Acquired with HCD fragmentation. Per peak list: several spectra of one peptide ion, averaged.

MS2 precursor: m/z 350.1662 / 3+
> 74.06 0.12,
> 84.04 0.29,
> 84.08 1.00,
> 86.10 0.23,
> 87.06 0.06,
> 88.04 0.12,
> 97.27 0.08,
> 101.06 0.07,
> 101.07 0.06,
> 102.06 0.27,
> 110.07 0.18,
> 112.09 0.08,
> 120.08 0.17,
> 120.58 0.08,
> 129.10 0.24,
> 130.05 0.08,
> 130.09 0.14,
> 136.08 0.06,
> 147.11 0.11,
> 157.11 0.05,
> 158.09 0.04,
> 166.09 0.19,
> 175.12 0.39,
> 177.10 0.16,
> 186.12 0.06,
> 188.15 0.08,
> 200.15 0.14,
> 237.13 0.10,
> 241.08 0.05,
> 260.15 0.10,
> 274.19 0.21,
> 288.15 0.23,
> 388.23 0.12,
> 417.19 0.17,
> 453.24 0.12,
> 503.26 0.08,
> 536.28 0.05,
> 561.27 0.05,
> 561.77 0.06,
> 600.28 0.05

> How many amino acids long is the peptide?
Residues: 8.

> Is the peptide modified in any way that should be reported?
No, there is none to report.

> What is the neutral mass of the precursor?
1047.477 Da, the result of (m/z minus 1.00728) times 3.

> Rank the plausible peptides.
RMEEDNVR
Match probability: 0.99

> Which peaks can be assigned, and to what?
175.12 is y1; 274.19 is y2; 388.23 is y3; 503.26 is y4; 288.15 is b2; 417.19 is b3; 157.11 is y1-H2O; 158.09 is y1-NH3; 260.15 is a2; 84.04 is imm. E-H2O; 87.06 is imm. N; 88.04 is imm. D; 102.06 is imm. E; 112.09 is imm. R-NH3

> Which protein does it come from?
Lipoate-protein ligase A (lplA, P32099), residues 60 to 67.

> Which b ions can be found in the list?
b2 and b3.

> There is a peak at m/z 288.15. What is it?
m/z 288.15 is assigned as b2, that is, the first 2 residues (RM), charge 1+.